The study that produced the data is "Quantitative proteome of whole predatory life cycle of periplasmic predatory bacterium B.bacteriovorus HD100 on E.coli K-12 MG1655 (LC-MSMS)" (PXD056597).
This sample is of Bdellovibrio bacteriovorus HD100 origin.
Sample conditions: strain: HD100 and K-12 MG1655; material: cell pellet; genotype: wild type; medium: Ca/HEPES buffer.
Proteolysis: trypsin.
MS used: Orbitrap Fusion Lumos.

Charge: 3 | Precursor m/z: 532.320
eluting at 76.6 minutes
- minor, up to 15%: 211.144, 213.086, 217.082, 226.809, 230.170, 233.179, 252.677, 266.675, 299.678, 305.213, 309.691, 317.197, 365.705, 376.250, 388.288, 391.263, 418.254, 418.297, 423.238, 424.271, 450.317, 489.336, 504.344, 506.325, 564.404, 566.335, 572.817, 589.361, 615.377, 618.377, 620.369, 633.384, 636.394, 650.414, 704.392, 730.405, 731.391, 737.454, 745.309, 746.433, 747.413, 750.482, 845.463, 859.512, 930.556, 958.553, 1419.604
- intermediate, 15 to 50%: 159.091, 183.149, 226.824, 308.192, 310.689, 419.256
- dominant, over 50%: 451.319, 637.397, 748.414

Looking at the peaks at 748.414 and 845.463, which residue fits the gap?
Peak-to-peak difference 97.049; matches proline (P), residue mass 97.053.

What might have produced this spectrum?
[TMTpro]-NLTDPLWK[TMTpro]
Assignment confidence: high

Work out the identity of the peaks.
748.414 = b4, 451.319 = y1, 637.397 = y2, 419.256 = b1, 159.091 = immonium W, 310.689 = y2-NH3++, 183.149 = PL-CO internal, 750.482 = y3, 633.384 = b3, 958.553 = b6, 615.377 = b3-H2O, 504.344 = a2, 305.213 = whole tag, 845.463 = b5, 930.556 = a6, 730.405 = b4-H2O, 211.144 = PL internal, 217.082 = TD internal, 424.271 = y4++, 731.391 = b4-NH3, 213.086 = DP internal, 620.369 = y2-NH3, 391.263 = a1

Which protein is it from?
Hydroxymethylbilane synthase (hemC, Q6MHU0), residues 45 to 52.